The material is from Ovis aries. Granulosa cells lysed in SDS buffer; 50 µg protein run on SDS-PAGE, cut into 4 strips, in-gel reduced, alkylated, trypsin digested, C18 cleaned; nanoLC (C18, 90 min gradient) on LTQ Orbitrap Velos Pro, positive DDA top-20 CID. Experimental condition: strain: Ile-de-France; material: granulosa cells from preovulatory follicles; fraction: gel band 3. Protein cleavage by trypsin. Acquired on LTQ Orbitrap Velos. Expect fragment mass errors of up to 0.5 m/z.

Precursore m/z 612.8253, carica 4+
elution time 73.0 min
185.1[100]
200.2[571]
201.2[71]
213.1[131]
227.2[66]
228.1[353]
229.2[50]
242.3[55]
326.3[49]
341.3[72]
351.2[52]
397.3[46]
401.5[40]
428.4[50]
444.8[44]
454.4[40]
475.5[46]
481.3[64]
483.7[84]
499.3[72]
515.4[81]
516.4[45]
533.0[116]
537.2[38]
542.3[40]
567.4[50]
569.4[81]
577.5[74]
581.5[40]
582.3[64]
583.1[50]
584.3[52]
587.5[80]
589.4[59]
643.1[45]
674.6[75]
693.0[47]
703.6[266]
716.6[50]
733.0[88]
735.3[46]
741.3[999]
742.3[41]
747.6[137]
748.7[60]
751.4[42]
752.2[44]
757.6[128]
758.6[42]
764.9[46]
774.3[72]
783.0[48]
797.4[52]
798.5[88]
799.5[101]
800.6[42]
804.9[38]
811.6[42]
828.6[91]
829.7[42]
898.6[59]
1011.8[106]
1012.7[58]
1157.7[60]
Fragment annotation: y3 401.5, y5 587.5, y7 757.6, y8 828.6, y9^2+ 483.7, y10^2+ 533.0, y20^3+ 741.3, b2 228.1, b3 341.3, b4 428.4, b5 499.3, b12^2+ 693.0, y5-18 569.4, b5-18 481.3, a2 200.2, y19^3+ or y13-18^2+ 703.6, y7 13C 758.6, y8 13C 829.7
Rank 1: [Carbamidomethyl]-AVLSAEQLRDDEVHAGLGELLR [likely, 75%]
Measured neutral mass: 2447.272 Da